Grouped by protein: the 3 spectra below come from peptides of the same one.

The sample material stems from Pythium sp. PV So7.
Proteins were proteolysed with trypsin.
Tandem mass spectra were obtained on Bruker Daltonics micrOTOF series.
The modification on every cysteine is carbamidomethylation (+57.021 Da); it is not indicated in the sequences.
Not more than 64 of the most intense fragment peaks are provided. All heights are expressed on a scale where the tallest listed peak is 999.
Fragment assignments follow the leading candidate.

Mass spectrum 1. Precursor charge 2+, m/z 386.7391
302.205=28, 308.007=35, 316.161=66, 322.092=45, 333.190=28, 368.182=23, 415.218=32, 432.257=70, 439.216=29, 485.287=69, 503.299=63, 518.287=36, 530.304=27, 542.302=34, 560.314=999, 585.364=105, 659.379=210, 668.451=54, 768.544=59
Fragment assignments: [(316.161, "y3-NH3"), (333.190, "y3"), (432.257, "y4"), (485.287, "y5-H2O"), (503.299, "y5"), (542.302, "y6-H2O"), (560.314, "y6"), (659.379, "y7")]
Proposed peptides:
  LVGAVSAR - 0.99

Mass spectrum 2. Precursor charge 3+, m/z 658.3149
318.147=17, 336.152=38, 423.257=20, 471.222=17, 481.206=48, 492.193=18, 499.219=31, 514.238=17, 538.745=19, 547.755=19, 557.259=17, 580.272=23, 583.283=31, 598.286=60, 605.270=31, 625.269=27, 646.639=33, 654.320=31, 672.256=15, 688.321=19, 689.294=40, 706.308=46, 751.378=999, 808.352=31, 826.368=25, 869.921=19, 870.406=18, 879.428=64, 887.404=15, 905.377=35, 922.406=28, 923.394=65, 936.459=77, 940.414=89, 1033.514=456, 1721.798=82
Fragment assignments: [(318.147, "b3-H2O"), (336.152, "b3"), (423.257, "y3"), (471.222, "a4"), (481.206, "b4-H2O"), (499.219, "b4"), (580.272, "b5-H2O"), (583.283, "y4"), (598.286, "b5"), (605.270, "PACYL internal"), (654.320, "y5"), (688.321, "y12^2"), (751.378, "y6"), (808.352, "b7-H2O"), (826.368, "b7"), (869.921, "y15^2"), (879.428, "y7"), (922.406, "b8-H2O"), (923.394, "b8-NH3"), (936.459, "y8"), (940.414, "b8"), (1033.514, "y9"), (1721.798, "y15-NH3")]
Proposed peptides:
  AYTYVNNNPGQPACYLK - 0.99

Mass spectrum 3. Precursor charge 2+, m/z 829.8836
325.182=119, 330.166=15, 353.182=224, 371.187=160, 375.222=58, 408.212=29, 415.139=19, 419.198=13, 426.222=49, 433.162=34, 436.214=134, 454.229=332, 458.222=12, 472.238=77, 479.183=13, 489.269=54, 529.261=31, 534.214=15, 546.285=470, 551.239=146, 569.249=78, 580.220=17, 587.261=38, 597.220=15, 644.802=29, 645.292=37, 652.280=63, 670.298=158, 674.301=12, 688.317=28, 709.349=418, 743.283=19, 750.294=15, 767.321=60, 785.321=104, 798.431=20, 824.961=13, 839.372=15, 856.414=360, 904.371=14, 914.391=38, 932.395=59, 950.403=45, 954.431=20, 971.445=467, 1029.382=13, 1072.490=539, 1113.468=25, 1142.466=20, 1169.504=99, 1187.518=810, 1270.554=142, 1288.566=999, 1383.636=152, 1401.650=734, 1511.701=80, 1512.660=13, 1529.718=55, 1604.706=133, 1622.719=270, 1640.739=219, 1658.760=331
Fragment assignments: [(330.166, "LTD internal"), (353.182, "b3-H2O"), (371.187, "b3"), (375.222, "y3"), (454.229, "b4-H2O"), (458.222, "QLTD internal"), (472.238, "b4"), (489.269, "y4"), (529.261, "y5-NH3"), (546.285, "y5"), (569.249, "b5-H2O"), (587.261, "b5"), (670.298, "b6-H2O"), (688.317, "b6"), (709.349, "y6"), (785.321, "b7-H2O"), (856.414, "y7"), (932.395, "b8-H2O"), (950.403, "b8"), (954.431, "y8-NH3"), (971.445, "y8"), (1072.490, "y9"), (1113.468, "b9"), (1169.504, "y10-H2O"), (1187.518, "y10"), (1270.554, "y11-H2O"), (1288.566, "y11"), (1383.636, "y12-H2O"), (1401.650, "y12"), (1511.701, "y13-H2O"), (1512.660, "b13"), (1529.718, "y13")]
Proposed peptides:
  EQLTDTDFYGNDIK - 0.99

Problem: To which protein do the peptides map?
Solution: Apple domain-containing protein (P43SY_011632, A0AAD5L558, Pythium insidiosum).

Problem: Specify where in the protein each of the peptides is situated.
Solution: EQLTDTDFYGNDIK (204-217), AYTYVNNNPGQPACYLK (239-255), LVGAVSAR (264-271).

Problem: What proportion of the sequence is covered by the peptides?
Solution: The covered part amounts to 39 of 273 residues (14%).